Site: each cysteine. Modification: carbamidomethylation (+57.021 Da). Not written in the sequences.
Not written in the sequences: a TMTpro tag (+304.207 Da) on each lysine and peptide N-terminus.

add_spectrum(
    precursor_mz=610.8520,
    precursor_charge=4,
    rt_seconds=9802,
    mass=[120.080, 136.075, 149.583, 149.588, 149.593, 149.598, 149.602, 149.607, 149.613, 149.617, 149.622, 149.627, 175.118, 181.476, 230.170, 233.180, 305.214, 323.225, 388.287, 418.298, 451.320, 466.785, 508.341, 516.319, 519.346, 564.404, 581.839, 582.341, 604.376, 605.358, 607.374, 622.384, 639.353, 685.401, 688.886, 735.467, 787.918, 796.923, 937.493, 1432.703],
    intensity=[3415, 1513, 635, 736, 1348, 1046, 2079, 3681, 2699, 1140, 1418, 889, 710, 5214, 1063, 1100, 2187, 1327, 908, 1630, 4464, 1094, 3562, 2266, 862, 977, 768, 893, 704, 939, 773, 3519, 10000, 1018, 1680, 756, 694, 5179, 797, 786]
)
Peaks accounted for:
| m/z | ion |
|---|---|
| 120.080 | F immonium |
| 305.214 | intact tag |
| 451.320 | y1 |
| 466.785 | b6 2+ |
| 508.341 | y2 |
| 516.319 | b7 2+ |
| 581.839 | b8 2+ |
| 582.341 | b8 2+ M+1 |
| 604.376 | y3-H2O |
| 605.358 | y3-NH3 |
| 622.384 | y3 |
| 639.353 | b9 2+ |
| 688.886 | b10 2+ |
| 735.467 | y4 |
| 787.918 | b12-H2O 2+ |
| 796.923 | b12 2+ |
Interpretation: RPFGVAVMDVTDIINGK
Confidence in the match: confident, 99%
Modifications: only the fixed ones | Monoisotopic mass: 2439.3805 Da | Mass error: -0.7 ppm | Order not fixed by the main ion series: R1-A6, T11-D12

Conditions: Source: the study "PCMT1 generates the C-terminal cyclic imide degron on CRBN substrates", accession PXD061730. Species listed for the study: Homo sapiens and Mus musculus. The study tests whether the enzyme PCMT1 forms the C-terminal cyclic imide degron recognised by cereblon (CRBN), and how PCMT1 and CRBN regulate substrates such as GLUL and PPA1. The deposited runs are high-pH fractions of one TMT-multiplexed proteome of hippocampus from wild-type and Crbn knockout mice, with 4 mice per genotype. Digested with trypsin. The spectra come from Orbitrap Eclipse, and fragmentation was by HCD.